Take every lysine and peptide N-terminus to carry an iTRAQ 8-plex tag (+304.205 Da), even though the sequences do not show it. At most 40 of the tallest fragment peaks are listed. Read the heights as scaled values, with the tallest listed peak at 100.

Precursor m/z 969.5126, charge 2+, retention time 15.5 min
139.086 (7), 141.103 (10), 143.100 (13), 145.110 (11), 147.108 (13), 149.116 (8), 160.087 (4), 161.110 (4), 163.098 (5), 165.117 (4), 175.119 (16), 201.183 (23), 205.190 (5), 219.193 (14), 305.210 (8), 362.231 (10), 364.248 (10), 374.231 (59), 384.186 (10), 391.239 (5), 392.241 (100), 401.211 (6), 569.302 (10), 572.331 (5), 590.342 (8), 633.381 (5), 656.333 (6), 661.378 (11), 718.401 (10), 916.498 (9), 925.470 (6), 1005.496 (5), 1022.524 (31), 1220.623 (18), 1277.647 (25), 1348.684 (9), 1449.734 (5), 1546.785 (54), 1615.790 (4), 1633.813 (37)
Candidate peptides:
- SPTAGPTPPATSPAPER | confident
PTMs: only the fixed ones
Bond coverage: 11 of 16
Taxon: Acanthochromis polyacanthus
Order not fixed by the main ion series: P6-T7, P9-T11, P13-A14, P15-E16
Interpreted peaks:
139.086 7 unassigned
141.103 10 unassigned
143.100 13 unassigned
145.110 11 unassigned
147.108 13 unassigned
149.116 8 unassigned
160.087 4 unassigned
161.110 4 unassigned
163.098 5 unassigned
165.117 4 unassigned
175.119 16 y1
201.183 23 unassigned
205.190 5 unassigned
219.193 14 unassigned
305.210 8 whole tag
362.231 10 unassigned
364.248 10 a1
374.231 59 unassigned
384.186 10 y3-NH3
391.239 5 unassigned
392.241 100 b1
401.211 6 y3
569.302 10 y5
572.331 5 b3-H2O
590.342 8 b3
633.381 5 a4
656.333 6 y6
661.378 11 b4
718.401 10 b5
916.498 9 b7
925.470 6 y9
1005.496 5 y10-NH3
1022.524 31 y10
1220.623 18 y12
1277.647 25 y13
1348.684 9 y14
1449.734 5 y15
1546.785 54 y16
1615.790 4 unassigned
1633.813 37 unassigned

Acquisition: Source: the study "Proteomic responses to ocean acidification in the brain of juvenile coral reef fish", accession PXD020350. The sample was taken from Acanthochromis polyacanthus. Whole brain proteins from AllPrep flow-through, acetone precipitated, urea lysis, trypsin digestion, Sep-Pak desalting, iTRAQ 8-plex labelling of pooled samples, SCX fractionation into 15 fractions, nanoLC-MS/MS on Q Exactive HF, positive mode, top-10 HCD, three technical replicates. Recorded for this sample: material: whole brain; time: juvenile, 5 weeks old; extract: protein, tryptic peptides, SCX fractionated; mixed channels: control and elevated CO2 (short-term, long-term, inter-generational) for sensitive and tolerant parental phenotypes. Enzyme used for proteolysis: trypsin. The instrument used was Q Exactive HF.